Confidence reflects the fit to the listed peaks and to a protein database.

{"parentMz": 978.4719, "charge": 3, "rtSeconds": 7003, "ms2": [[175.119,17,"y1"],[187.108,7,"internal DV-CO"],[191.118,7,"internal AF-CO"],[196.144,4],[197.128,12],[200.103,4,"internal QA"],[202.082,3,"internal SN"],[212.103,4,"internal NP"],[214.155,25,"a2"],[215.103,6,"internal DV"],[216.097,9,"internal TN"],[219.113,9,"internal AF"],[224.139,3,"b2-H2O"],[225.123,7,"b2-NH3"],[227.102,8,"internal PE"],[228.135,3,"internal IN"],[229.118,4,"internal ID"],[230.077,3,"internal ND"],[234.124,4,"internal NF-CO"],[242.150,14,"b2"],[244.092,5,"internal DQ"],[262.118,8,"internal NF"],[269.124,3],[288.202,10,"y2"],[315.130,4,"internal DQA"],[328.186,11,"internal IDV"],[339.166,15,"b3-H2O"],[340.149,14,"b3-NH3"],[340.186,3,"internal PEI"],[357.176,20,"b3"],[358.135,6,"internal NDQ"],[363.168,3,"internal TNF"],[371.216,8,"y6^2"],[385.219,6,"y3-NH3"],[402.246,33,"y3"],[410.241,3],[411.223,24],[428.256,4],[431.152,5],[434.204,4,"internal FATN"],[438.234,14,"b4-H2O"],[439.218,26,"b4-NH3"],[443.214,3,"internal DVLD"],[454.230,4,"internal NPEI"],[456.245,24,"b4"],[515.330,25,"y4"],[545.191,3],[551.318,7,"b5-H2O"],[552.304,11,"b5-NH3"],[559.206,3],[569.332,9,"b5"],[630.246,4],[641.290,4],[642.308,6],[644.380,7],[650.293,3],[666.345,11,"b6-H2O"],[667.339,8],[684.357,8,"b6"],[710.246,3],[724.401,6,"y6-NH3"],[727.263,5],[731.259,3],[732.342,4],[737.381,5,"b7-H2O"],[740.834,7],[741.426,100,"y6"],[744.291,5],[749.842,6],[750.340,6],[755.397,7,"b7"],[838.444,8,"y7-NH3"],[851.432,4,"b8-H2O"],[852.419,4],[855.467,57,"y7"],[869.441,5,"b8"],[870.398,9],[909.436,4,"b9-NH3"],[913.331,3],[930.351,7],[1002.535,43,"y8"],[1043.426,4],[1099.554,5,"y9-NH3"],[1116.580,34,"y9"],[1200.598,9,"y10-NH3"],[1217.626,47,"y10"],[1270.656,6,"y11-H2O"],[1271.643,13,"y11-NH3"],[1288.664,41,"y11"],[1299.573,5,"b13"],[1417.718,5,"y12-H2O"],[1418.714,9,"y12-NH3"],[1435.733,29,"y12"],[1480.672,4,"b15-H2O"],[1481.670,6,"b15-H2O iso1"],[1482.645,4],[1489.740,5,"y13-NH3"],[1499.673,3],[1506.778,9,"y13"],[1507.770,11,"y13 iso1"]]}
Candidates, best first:
  QIDVLDANGGSNDQAFATNFNPEINLR (very high)
Modifications: none; Elemental formula: C125H193N37O45; Precursor mass error: -0.4 ppm; Share of listed intensity explained: 84%; Bonds covered: 20 of 26; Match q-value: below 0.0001; Source protein: Saccharopine dehydrogenase (SPO0601, Q5LVU4); Location: 164-190; Observed mass: 2932.394 Da; Residues the ladder does not order: Q1-I2, G9-D13, P22-E23

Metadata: Species listed for the study: Alteromonas macleodii and Ruegeria pomeroyi DSS-3. Sample details: strain: DSS-3; material: cells; medium: acetate. Enzyme: trypsin. For these measurements the instrument was Orbitrap Fusion.